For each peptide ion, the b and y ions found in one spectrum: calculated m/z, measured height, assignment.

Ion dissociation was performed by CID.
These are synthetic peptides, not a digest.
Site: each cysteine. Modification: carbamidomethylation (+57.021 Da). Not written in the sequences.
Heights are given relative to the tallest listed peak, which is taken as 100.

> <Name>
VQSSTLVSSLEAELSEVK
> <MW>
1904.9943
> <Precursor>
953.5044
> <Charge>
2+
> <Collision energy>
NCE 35
315.1663:1% = b3
375.2238:4% = y3
402.1983:1% = b4
462.2558:13% = y4
503.2460:1% = b5
509.2768:1% = y9²⁺
575.3399:14% = y5
596.3088:1% = y11²⁺
616.3301:8% = b6
645.8430:1% = y12²⁺
702.3850:1% = y13²⁺
704.3825:14% = y6
715.3985:13% = b7
775.4196:24% = y7
796.4249:1% = y15²⁺
802.4305:4% = b8
839.9409:2% = y16²⁺
889.4625:3% = b9
903.9702:1% = y17²⁺
904.4622:32% = y8
1002.5466:5% = b10
1017.5463:19% = y9
1104.5782:32% = y10
1131.5892:8% = b11
1191.6104:100% = y11
1202.6263:5% = b12
1290.6787:50% = y12
1331.6689:5% = b13
1403.7628:13% = y13
1444.7529:8% = b14
1504.8104:5% = y14
1531.7850:4% = b15
1591.8425:5% = y15
1660.8276:3% = b16
1678.8745:14% = y16
1759.8960:5% = b17
$$$$

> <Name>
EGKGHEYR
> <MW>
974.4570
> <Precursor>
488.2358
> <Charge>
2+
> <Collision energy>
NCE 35
175.1190:21% = y1
187.0713:3% = b2
255.1270:6% = b5²⁺
302.6455:11% = y4²⁺
315.1663:13% = b3
331.1562:9% = y5²⁺
338.1823:100% = y2
372.1878:42% = b4
395.2037:41% = y6²⁺
401.1799:14% = b7²⁺
423.7145:84% = y7²⁺
467.2249:54% = y3
509.2467:7% = b5
604.2838:20% = y4
638.2892:48% = b6
661.3052:68% = y5
789.4002:4% = y6
801.3526:21% = b7
846.4217:11% = y7
$$$$

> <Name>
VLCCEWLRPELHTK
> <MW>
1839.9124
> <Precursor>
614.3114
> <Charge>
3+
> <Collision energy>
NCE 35
213.1598:5% = b2
248.1605:1% = y2
314.1767:1% = y5²⁺
362.7030:1% = y6²⁺
373.1904:2% = b3
385.2194:1% = y3
440.7536:4% = y7²⁺
497.2956:2% = y8²⁺
498.3035:1% = y4
533.2211:1% = b4
559.2677:4% = b8²⁺
590.3353:3% = y9²⁺
607.7941:1% = b9²⁺
627.3461:1% = y5
654.8566:3% = y10²⁺
662.2637:1% = b5
672.3154:1% = b10²⁺
724.3988:4% = y6
728.8574:1% = b11²⁺
734.8719:19% = y11²⁺
797.3868:1% = b12²⁺
814.8872:100% = y12²⁺
847.9107:1% = b13²⁺
848.3430:1% = b6
871.4293:10% = y13²⁺
880.4999:1% = y7
961.4270:1% = b7
993.5840:1% = y8
1117.5281:1% = b8
1179.6633:1% = y9
1308.7059:1% = y10
1343.6235:1% = b10
$$$$

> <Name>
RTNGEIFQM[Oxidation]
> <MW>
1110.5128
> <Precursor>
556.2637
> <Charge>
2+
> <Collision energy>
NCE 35
166.0532:84% = y1
215.1139:3% = b4²⁺
258.1561:1% = b2
294.1118:16% = y2
336.1772:1% = b6²⁺
372.1990:3% = b3
429.2205:19% = b4
441.1802:8% = y3
558.2631:1% = b5
671.3471:3% = b6
683.3069:42% = y5
740.3284:3% = y6
818.4155:16% = b7
854.3713:1% = y7
946.4741:100% = b8
955.4189:1% = y8
$$$$

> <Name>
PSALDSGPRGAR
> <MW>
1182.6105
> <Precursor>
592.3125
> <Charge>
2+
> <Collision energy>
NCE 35
175.1190:4% = y1
185.0921:3% = b2
246.1561:1% = y2
256.1292:7% = b3
303.1775:9% = y3
307.1801:2% = y6²⁺
350.6961:100% = y7²⁺
369.2133:5% = b4
408.2096:2% = y8²⁺
459.2786:1% = y4
464.7516:2% = y9²⁺
484.2402:41% = b5
500.2701:6% = y10²⁺
505.2567:1% = b11²⁺
543.7861:6% = y11²⁺
556.3314:2% = y5
571.2722:5% = b6
613.3528:2% = y6
628.2937:1% = b7
700.3849:58% = y7
725.3464:1% = b8
815.4119:4% = y8
881.4476:6% = b9
928.4959:1% = y9
938.4690:1% = b10
999.5330:1% = y10
1009.5061:12% = b11
1086.5651:1% = y11
$$$$

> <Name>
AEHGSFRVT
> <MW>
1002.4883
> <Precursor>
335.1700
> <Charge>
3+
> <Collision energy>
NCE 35
110.0706:4% = imm. H
120.0655:32% = y1
169.5766:2% = b3²⁺
188.1212:1% = y3²⁺
198.0873:3% = b4²⁺
201.0870:6% = b2
219.1339:15% = y2
241.6033:9% = b5²⁺
261.6554:8% = y4²⁺
305.1714:7% = y5²⁺
338.1459:2% = b3
375.2350:49% = y3
393.1881:58% = b7²⁺
395.1674:3% = b4
402.2116:24% = y7²⁺
442.7223:100% = b8²⁺
466.7329:51% = y8²⁺
482.1994:6% = b5
522.3035:24% = y4
609.3355:2% = y5
629.2678:1% = b6
666.3569:2% = y6
785.3689:1% = b7
$$$$

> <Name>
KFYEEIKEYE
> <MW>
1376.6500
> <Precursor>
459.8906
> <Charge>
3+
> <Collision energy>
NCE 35
148.0604:15% = y1
220.1206:1% = b3²⁺
276.1707:7% = b2
311.1237:1% = y2
341.1763:52% = y5²⁺
349.1632:2% = b5²⁺
405.6976:33% = y6²⁺
405.7053:33% = b6²⁺
439.2340:87% = b3
440.1664:32% = y3
469.7527:2% = b7²⁺
470.2189:2% = y7²⁺
534.2740:22% = b8²⁺
568.2613:6% = y4
568.2766:6% = b4
615.8057:100% = b9²⁺
625.2848:31% = y9²⁺
681.3454:24% = y5
697.3192:2% = b5
810.3880:1% = y6
810.4033:1% = b6
938.4982:1% = b7
939.4305:1% = y7
1067.5408:1% = b8
1102.4939:1% = y8
$$$$

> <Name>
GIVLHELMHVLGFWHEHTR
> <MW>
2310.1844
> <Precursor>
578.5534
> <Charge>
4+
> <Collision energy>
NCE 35
171.1128:2% = b2
175.1190:1% = y1
207.1164:1% = y3²⁺
227.1139:3% = y5³⁺
270.1812:9% = b3
271.6377:2% = y4²⁺
276.1666:2% = y2
289.1403:1% = y6³⁺
325.1870:1% = b6²⁺
338.1631:2% = y7³⁺
340.1672:5% = y5²⁺
344.1883:1% = b9³⁺
357.1703:1% = y8³⁺
377.2111:1% = b10³⁺
383.2653:3% = b4
394.8650:3% = y9³⁺
413.2256:12% = y3
414.9058:2% = b11³⁺
427.8878:1% = y10³⁺
433.2068:5% = y6²⁺
433.9129:2% = b12³⁺
447.2493:16% = b8²⁺
473.5741:12% = y11³⁺
482.9357:11% = b13³⁺
506.7410:2% = y7²⁺
515.7787:23% = b9²⁺
517.2542:7% = y12³⁺
520.3242:5% = b5
535.2518:11% = y8²⁺
542.2681:15% = y4
544.9622:2% = b14³⁺
565.3130:23% = b10²⁺
590.6484:3% = b15³⁺
591.7938:18% = y9²⁺
597.9631:11% = y14³⁺
621.8550:7% = b11²⁺
641.3280:21% = y10²⁺
643.6494:100% = y15³⁺
649.3668:4% = b6
650.3657:3% = b12²⁺
679.3270:7% = y5
679.3489:7% = b17³⁺
681.3441:67% = y16³⁺
709.8574:6% = y11²⁺
723.9000:5% = b13²⁺
762.4509:6% = b7
775.3777:9% = y12²⁺
816.9396:2% = b14²⁺
831.9197:6% = y13²⁺
865.4064:3% = y6
885.4691:1% = b15²⁺
893.4913:6% = b8
896.4410:14% = y14²⁺
949.9904:1% = b16²⁺
964.9705:3% = y15²⁺
1012.4748:1% = y7
1018.5198:1% = b17²⁺
1021.5125:1% = y16²⁺
1030.5503:1% = b9
1069.4962:1% = y8
1129.6187:1% = b10
1182.5803:1% = y9
1242.7028:1% = b11
1281.6487:1% = y10
1446.7926:1% = b13
$$$$

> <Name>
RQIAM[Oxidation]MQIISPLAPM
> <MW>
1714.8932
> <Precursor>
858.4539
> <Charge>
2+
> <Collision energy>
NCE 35
247.1111:9% = y2
285.1670:1% = b2
318.1482:5% = y3
398.2510:4% = b3
431.2323:1% = y4
438.2149:1% = b7²⁺
469.2881:1% = b4
528.2850:18% = y5
551.2990:1% = b9²⁺
615.3171:19% = y6
616.3235:4% = b5
643.3414:6% = b11²⁺
699.8834:17% = b12²⁺
728.4011:2% = y7
735.4020:100% = b13²⁺
747.3640:2% = b6
783.9283:11% = b14²⁺
841.4852:11% = y8
875.4226:3% = b7
969.5438:1% = y9
988.5067:14% = b8
1101.5907:47% = b9
1188.6228:39% = b10
1247.6196:1% = y11
1285.6755:1% = b11
1318.6567:3% = y12
1398.7596:10% = b12
1431.7408:1% = y13
1469.7968:69% = b13
1566.8495:1% = b14
$$$$

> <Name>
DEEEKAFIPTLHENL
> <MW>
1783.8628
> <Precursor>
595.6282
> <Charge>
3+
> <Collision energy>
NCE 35
245.0768:7% = b2
246.1448:2% = y2
313.1689:1% = y5²⁺
316.1321:1% = b5²⁺
374.1194:2% = b3
375.1874:2% = y3
412.2191:100% = y7²⁺
425.1849:8% = b7²⁺
468.7611:17% = y8²⁺
481.7269:47% = b8²⁺
503.1620:8% = b4
512.2463:6% = y4
530.2533:25% = b9²⁺
580.7772:18% = b10²⁺
625.3304:3% = y5
631.2570:3% = b5
637.3192:3% = b11²⁺
702.2941:6% = b6
705.8486:6% = b12²⁺
706.3826:9% = y12²⁺
726.3781:6% = y6
770.3699:19% = b13²⁺
770.9039:19% = y13²⁺
823.4308:93% = y7
835.4252:7% = y14²⁺
849.3625:37% = b7
936.5149:2% = y8
962.4465:58% = b8
1059.4993:2% = b9
1083.5834:1% = y9
1154.6205:1% = y10
$$$$

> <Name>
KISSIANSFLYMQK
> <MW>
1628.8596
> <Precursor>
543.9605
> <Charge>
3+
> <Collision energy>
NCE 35
165.1128:1% = b3²⁺
242.1863:3% = b2
265.1708:1% = b5²⁺
275.1714:6% = y2
285.1412:8% = y4²⁺
300.6894:6% = b6²⁺
329.2183:13% = b3
341.6833:17% = y5²⁺
357.7109:5% = b7²⁺
401.2269:31% = b8²⁺
406.2119:28% = y3
415.2175:22% = y6²⁺
416.2504:6% = b4
474.7611:38% = b9²⁺
515.7549:35% = y8²⁺
529.3344:22% = b5
531.3031:49% = b10²⁺
551.2735:3% = y9²⁺
569.2752:100% = y4
600.3715:17% = b6
612.8348:21% = b11²⁺
678.3550:12% = b12²⁺
682.3593:96% = y5
694.8476:6% = y12²⁺
714.4145:13% = b7
742.3843:36% = b13²⁺
751.3896:4% = y13²⁺
801.4465:15% = b8
829.4277:25% = y6
916.4597:10% = y7
948.5149:13% = b9
1030.5027:2% = y8
1061.5990:3% = b10
1101.5398:1% = y9
1214.6238:1% = y10
1224.6624:1% = b11
1355.7028:1% = b12
$$$$

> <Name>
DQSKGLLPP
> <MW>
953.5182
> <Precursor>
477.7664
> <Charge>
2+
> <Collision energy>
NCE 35
213.1234:27% = y2
230.1135:5% = b4²⁺
244.0928:12% = b2
315.1663:4% = b6²⁺
326.2074:34% = y3
331.1248:2% = b3
356.2236:6% = y7²⁺
420.2347:100% = b8²⁺
420.2529:100% = y8²⁺
439.2915:26% = y4
459.2198:93% = b4
496.3130:4% = y5
516.2413:6% = b5
624.4079:5% = y6
629.3253:6% = b6
711.4399:11% = y7
742.4094:26% = b7
839.4622:31% = b8
839.4985:31% = y8
$$$$

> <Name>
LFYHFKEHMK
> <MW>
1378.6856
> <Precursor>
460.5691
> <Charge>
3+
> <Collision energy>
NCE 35
147.1128:1% = y1
208.1097:1% = y3²⁺
261.1598:6% = b2
272.6310:1% = y4²⁺
278.1533:1% = y2
281.1446:1% = b4²⁺
336.6785:1% = y5²⁺
410.2127:2% = y6²⁺
415.2122:1% = y3
418.7263:1% = b6²⁺
424.2231:1% = b3
478.7422:4% = y7²⁺
483.2476:1% = b7²⁺
544.2548:1% = y4
551.7771:9% = b8²⁺
560.2739:100% = y8²⁺
617.2973:6% = b9²⁺
633.8080:61% = y9²⁺
672.3497:1% = y5
708.3504:1% = b5
819.4182:2% = y6
836.4454:1% = b6
956.4771:1% = y7
965.4880:1% = b7
1102.5469:1% = b8
$$$$